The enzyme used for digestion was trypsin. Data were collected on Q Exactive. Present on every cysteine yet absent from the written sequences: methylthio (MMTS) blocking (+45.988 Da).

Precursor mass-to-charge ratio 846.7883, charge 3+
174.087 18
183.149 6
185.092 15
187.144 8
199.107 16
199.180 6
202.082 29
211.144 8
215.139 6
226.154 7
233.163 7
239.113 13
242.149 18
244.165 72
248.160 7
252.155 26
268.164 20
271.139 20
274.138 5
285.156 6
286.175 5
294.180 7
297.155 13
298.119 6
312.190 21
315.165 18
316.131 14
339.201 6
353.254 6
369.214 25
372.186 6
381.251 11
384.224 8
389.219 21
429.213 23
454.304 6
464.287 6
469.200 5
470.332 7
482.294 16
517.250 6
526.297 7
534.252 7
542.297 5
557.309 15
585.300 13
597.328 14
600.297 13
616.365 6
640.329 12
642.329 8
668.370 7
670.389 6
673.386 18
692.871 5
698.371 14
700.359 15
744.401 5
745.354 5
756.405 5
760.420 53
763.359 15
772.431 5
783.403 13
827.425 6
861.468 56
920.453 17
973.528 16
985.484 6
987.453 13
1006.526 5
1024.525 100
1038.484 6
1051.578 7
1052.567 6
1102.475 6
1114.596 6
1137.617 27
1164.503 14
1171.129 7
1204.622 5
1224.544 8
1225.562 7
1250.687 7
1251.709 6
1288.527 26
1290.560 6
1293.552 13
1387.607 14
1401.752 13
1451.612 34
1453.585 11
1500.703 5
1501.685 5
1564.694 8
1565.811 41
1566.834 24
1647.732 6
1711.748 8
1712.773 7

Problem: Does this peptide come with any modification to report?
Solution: None.

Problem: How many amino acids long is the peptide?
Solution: The peptide has 24 residues.

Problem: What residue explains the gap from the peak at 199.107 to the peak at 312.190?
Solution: The two peaks differ by 113.083; this matches leucine or isoleucine (L/I), residue mass 113.084.

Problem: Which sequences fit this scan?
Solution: TPLGLTDFKPSMLIYTSGTTGLPK
Chance of being right: 99%

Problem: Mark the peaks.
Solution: 1024.525 -> y10, 244.165 -> y2, 861.468 -> y9, 760.420 -> y8, 1565.811 -> y15, 1137.617 -> y11, 369.214 -> b4, 429.213 -> internal-PSML, 312.190 -> b3, 268.164 -> internal-PLG, 673.386 -> y7, 973.528 -> b9, 199.107 -> b2, 482.294 -> b5, 185.092 -> internal-PS, 698.371 -> b7, 316.131 -> internal-PSM, 1401.752 -> b13, 783.403 -> y15²⁺, 381.251 -> internal-PLGL, 211.144 -> internal-PL, 187.144 -> internal-LT-CO, 1250.687 -> y12, 294.180 -> b3-H2O, 226.154 -> y2-H2O, 616.365 -> y6, 183.149 -> internal-PL-CO, 454.304 -> a5, 1052.567 -> b10-H2O, 464.287 -> b5-H2O, 215.139 -> internal-LT, 298.119 -> internal-PSM-H2O, 827.425 -> b8-H2O, 542.297 -> internal-PSMLI, 1006.526 -> y10-H2O, 692.871 -> b13-NH3²⁺